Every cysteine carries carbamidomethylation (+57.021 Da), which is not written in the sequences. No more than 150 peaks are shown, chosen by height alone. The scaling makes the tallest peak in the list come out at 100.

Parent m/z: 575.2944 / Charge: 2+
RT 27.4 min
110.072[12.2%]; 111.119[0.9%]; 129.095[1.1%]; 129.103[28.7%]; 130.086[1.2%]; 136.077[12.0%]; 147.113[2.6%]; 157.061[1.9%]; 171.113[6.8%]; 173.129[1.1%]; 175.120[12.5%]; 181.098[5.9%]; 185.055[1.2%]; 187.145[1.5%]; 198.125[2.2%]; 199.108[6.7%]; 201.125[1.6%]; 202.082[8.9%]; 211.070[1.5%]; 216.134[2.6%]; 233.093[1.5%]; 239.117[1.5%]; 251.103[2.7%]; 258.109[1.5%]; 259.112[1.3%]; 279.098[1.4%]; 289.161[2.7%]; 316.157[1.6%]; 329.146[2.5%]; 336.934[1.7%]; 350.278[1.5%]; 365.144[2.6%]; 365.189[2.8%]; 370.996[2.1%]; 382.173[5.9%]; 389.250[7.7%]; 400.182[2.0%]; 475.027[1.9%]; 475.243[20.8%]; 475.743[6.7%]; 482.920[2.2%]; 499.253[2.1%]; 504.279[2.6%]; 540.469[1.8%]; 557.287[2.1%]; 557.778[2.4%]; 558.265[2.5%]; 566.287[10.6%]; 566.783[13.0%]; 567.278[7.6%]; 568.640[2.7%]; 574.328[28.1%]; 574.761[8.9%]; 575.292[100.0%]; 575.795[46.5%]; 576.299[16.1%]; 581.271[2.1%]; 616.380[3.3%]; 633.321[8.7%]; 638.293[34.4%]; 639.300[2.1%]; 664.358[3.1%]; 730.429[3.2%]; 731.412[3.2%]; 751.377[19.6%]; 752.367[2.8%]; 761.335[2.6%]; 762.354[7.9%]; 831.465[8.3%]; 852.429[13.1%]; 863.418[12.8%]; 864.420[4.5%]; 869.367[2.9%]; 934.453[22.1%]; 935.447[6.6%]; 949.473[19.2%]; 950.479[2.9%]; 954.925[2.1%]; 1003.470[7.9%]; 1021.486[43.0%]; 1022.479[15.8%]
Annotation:
175.120 y1
389.250 y3
504.279 y4
633.321 y5
762.354 y6
863.418 y7
934.453 y8
1021.486 y9
216.134 b2
761.335 b7
1003.470 y9-H2O
198.125 b2-H2O
199.108 b2-NH3
499.253 b5-H2O
566.287 prec-H2O^2
566.783 prec-NH3^2
575.292 prec^2
575.795 prec^2 13C
576.299 prec^2 13C2
864.420 y7 13C
Possible identities: {"KSATEEDTIR": 0.99}
PTMs: none
Elemental formula: C46H80N14O20
Share of listed intensity explained: 48%
Cleavages seen: 8 of 9
From protein: LYR motif-containing protein 2 (LYRM2, Q9NU23)
Residues: 57-66
Neutral mass: 1148.574 Da

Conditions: Source species: Homo sapiens. Ion dissociation was performed by HCD.